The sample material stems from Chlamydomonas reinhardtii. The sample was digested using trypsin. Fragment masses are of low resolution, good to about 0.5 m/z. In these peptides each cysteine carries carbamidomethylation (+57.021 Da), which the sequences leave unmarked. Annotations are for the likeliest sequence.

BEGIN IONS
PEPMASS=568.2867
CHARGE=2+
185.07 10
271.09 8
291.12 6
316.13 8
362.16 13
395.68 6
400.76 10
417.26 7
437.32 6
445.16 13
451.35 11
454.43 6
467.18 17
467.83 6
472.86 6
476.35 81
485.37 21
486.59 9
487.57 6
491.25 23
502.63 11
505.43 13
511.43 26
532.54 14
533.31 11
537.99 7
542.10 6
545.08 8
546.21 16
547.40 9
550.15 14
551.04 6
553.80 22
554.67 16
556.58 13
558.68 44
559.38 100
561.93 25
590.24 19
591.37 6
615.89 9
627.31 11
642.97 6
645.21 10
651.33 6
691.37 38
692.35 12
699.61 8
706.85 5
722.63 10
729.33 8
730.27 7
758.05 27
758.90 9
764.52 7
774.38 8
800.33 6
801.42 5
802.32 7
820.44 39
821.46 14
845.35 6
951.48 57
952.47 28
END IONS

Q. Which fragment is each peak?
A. y_3+ +GSK (291.12) | y_4+ +A (362.16) | y_5+ +E (491.25) | y_6+ +V (590.24) | y_7+ +T (691.37) | y_8+ +E (820.44) | y_9+ +M (951.48) | y_9++ (476.35) | b_2+ +AL (185.07) | b_3+ +M (316.13) | b_4+ +E (445.16) | b_5+ +T (546.21) | b_6+ +V (645.21) | b_7+ +E (774.38) | b_8+ +A (845.35) | y_8-H2O+ (802.32) | b_6-H2O+ (627.31) | a_4+ (417.26) | precursor-H2O++ (559.38) | y_6+ 13C (591.37) | y_7+ 13C (692.35) | y_8+ 13C (821.46) | y_9+ 13C (952.47)

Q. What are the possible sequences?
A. ALMETVEAGSK
Confidence in the match: confident
Close rivals: none

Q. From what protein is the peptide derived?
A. Proteasome subunit alpha type (CHLRE_01g030850v5, A8HQI6), residues 193 to 203.

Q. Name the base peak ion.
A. Ion precursor-H2O++ is the peak at m/z 559.38: the whole peptide after loss of water.

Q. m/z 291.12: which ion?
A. That's y_3+ at m/z 291.12, in other words the last 3 residues (GSK), charge 1+.

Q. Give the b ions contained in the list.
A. b2, b3, b4, b5, b6, b7 and b8.